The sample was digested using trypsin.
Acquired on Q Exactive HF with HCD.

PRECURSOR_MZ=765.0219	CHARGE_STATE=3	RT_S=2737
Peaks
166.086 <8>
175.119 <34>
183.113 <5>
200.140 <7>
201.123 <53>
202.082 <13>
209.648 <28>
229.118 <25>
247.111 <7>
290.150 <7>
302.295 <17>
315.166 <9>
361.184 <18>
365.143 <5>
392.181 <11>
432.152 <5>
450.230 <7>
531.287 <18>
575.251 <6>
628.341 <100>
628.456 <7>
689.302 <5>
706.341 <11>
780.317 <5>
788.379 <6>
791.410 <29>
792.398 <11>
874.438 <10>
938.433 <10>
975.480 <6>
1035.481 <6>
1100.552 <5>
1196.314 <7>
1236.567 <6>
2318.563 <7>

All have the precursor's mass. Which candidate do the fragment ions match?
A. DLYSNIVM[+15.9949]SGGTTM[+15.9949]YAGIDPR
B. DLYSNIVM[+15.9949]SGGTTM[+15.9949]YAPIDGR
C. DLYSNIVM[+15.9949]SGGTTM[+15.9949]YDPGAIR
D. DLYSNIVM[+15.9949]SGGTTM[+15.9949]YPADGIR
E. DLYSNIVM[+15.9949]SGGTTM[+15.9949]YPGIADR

Chosen: E (DLYSNIVM[+15.9949]SGGTTM[+15.9949]YPGIADR). Per candidate, the matched b and y ions number 7 for A, 7 for B, 7 for C, 8 for D and 10 for E.

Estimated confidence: 99%
Ions assigned:
175.119,y1
201.123,a2
202.082,internal SN
229.118,b2
247.111,internal VM[+15.9949]
290.150,y2
315.166,internal SNI
361.184,y3
365.143,internal YSN
392.181,b3
531.287,y5
575.251,b5-H2O
628.341,y6
706.341,b6
788.379,b7-NH3
791.410,y7
874.438,y8-CH4SO
938.433,y8
975.480,b9-CH4SO
1236.567,b12-H2O